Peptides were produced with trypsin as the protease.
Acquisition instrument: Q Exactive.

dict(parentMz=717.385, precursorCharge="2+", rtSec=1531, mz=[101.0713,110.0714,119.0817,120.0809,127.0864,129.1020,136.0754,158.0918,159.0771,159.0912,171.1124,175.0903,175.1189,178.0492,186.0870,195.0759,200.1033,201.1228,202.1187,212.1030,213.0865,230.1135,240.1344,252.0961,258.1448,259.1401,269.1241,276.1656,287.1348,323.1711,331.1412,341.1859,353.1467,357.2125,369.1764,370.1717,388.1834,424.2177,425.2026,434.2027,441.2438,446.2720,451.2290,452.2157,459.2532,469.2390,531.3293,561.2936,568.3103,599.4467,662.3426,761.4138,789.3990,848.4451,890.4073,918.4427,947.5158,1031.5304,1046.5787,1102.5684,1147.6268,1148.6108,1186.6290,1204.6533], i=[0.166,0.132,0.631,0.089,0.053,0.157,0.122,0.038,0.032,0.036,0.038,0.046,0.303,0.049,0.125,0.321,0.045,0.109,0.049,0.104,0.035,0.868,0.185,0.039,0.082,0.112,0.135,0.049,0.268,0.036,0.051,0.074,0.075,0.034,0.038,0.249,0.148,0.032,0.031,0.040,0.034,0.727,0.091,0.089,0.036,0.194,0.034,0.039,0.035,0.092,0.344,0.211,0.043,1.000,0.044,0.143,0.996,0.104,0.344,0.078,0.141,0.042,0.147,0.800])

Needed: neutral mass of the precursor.
That works out to 1432.755 Da: (m/z − 1.00728) × 2.

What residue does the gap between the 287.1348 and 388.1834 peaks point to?
Measured gap 101.0486 versus residue mass 101.0477: a match to threonine (T).

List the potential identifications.
TQGTVVSVTDGITR
Chance of being right: 99%

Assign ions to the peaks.
y8 at 848.4451; y9 at 947.5158; b2 at 230.1135; y12 at 1204.6533; y4 at 446.2720; y6 at 662.3426; y10 at 1046.5787; y1 at 175.1189; b3 at 287.1348; b4-H2O at 370.1717; y7 at 761.4138; b5-H2O at 469.2390; int(GTV-H2O) at 240.1344; immonium Q at 101.0713; b4 at 388.1834; y11 at 1147.6268; b3-H2O at 269.1241; int(QG) at 186.0870; a3 at 259.1401; int(TV) at 201.1228; b2-H2O at 212.1030; int(GTV) at 258.1448; y2 at 276.1656; a2 at 202.1187; y5 at 561.2936; int(GI) at 171.1124; y1-NH3 at 158.0918; b6-H2O at 568.3103; b2-NH3 at 213.0865; int(GTVV) at 357.2125; int(GT) at 159.0771

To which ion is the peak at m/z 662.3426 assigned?
m/z 662.3426 corresponds to y6, i.e. the last 6 residues (TDGITR), charge 1+.

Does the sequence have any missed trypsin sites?
Zero missed sites.